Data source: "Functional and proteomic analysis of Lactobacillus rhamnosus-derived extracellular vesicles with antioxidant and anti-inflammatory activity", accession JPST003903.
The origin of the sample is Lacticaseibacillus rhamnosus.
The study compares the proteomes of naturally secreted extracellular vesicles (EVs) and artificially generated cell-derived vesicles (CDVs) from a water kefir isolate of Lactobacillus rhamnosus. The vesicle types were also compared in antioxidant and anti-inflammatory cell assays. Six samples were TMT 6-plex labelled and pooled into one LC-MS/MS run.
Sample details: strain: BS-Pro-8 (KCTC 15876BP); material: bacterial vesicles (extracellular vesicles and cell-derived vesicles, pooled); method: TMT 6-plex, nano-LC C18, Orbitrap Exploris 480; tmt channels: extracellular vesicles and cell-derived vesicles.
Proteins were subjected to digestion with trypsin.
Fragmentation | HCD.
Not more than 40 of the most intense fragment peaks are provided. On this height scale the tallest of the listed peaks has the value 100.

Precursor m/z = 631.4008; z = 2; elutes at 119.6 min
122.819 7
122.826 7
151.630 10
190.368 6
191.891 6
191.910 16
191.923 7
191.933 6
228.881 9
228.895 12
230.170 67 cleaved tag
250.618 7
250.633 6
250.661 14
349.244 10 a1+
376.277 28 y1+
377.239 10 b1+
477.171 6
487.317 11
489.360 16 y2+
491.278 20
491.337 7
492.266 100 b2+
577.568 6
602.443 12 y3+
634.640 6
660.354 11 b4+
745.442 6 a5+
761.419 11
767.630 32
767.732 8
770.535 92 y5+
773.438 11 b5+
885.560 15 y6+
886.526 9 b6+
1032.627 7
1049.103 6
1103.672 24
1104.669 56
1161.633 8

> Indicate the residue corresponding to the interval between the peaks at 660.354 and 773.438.
Gap 113.084: leucine or isoleucine (L/I), residue mass 113.084.

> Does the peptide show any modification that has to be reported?
Yes - a TMT 6/10/11-plex tag on the N-terminus and a TMT 6/10/11-plex tag on K7.

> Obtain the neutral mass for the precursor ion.
With 1.00728 as the proton mass, (m/z − 1.00728) × 2 = 1260.787 Da.

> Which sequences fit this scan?
(tmt)-FDPALLK(tmt) [strong]